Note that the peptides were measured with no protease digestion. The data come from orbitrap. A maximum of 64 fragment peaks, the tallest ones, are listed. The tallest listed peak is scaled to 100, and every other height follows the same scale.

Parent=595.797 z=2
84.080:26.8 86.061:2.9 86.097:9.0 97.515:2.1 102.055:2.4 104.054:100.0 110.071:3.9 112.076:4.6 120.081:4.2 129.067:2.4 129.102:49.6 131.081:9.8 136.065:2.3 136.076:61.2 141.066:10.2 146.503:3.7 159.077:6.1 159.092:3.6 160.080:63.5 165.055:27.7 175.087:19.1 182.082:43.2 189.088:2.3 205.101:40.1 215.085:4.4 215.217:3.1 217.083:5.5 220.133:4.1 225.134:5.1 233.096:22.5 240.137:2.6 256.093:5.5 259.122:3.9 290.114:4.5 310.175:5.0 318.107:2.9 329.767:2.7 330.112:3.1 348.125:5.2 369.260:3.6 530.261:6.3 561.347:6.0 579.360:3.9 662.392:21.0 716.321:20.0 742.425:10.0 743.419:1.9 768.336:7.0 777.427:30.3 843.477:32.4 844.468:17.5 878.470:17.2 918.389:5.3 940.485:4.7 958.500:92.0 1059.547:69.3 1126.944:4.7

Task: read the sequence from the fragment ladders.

Precursor (2+) at m/z 595.797: neutral mass 1189.579 Da.

The y ladder begins at 19.018 (water plus a proton) and is read from the C-terminus:
y1 182.082: +163.064 = Y
y2 310.175: +128.093 = K
y4 579.360: +269.185 = perhaps L/I + R (order unknown)
y5 742.425: +163.065 = Y
y6 843.477: +101.052 = T
y7 958.500: +115.023 = D
y8 1059.547: +101.047 = T
Step from the final y ion to the whole peptide (MH+): 131.04 = M

In the b series, reading runs from the N-terminus and begins at a proton (1.007):
b2 233.096: +232.089 = perhaps M + T (order unknown)
b3 348.125: +115.029 = D
b ion 768.336: +420.211 = residues not identified by this step
Difference between MH+ less water and the last b ion: 404.24 = residues not identified by this step

Joining the ladders at b 768.336 and y 579.360: 156.10 = R
Joining the ladders at b 768.336 and y 310.175: 113.08 = L/I

The peptide MTDTYRLKY is the match, with a theoretical mass of 1189.580 Da. Telling L from I takes more than these masses.

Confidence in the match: 99%
Explained peaks:
immonium M: 104.054
y7: 958.500
y8: 1059.547
immonium Y: 136.076
y1: 182.082
a2: 205.101
y6: 843.477
immonium K-NH3: 84.080
b2: 233.096
y5: 742.425
immonium L/I: 86.097
b6: 768.336
int TD: 217.083
b3: 348.125
y2: 310.175
y7-H2O: 940.485
b2-H2O: 215.085
y4: 579.360
b3-H2O: 330.112
int TD-CO: 189.088